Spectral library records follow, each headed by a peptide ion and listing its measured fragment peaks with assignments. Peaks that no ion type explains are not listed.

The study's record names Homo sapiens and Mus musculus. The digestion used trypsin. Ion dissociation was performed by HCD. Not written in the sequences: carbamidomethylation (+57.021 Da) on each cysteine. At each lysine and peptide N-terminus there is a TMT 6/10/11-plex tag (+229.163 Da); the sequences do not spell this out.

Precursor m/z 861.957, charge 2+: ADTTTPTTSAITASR
175.118 30 y1+
230.170 97 tag ion
245.123 11 y2-NH3+
273.212 27 a1+
301.207 18 b1+
416.234 100 b2+
434.235 9 y4+
489.290 11 a3+
517.279 14 b3+
618.333 29 b4+
691.384 16 a5+
701.369 14 b5-H2O+
719.378 61 b5+
798.419 14 b6-H2O+
852.952 27 precursor-H2O++
917.476 12 b7+
1004.537 49 y10+
1105.581 17 y11+
1176.592 18 b10+
1206.631 16 y12+
1289.674 12 b11+
1307.677 43 y13+
1422.708 15 y14+
Match confidence: 99%

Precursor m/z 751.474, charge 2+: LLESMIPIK
230.170 100 tag ion
315.259 26 a1+
343.254 51 b1+
376.276 52 y1+
456.339 31 b2+
489.360 9 y2+
585.383 23 b3+
586.413 96 y3+
672.413 28 b4+
699.498 13 y4+
775.460 12 a5+
785.443 11 b5-H2O+
803.453 44 b5+
916.539 40 b6+
1046.617 8 y7+
Match confidence: 99%

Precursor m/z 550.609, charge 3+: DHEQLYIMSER
110.071 4 imm. H
136.075 15 imm. Y
175.119 21 y1+
217.082 4 internal SE
230.170 5 tag ion
241.631 16 b2++
249.159 11 internal LY-CO
277.155 8 internal LY
306.153 27 b3++
345.197 21 b1+
347.179 3 y8+++
361.177 8 b4-H2O++
361.671 4 b4-NH3++
370.182 100 b4++
374.167 9 y3-NH3+
391.193 14 y3+
418.212 4 b5-NH3++
426.724 20 b5++
454.261 12 a2+
482.256 46 b2+
505.208 7 y4-NH3+
522.234 42 y4+
583.303 7 a3+
611.298 43 b3+
635.318 47 y5+
711.363 4 a4+
739.357 20 b4+
798.380 48 y6+
852.440 6 b5+
911.463 19 y7+
1022.495 4 y8-NH3+
1039.520 5 y8+
Match confidence: 99%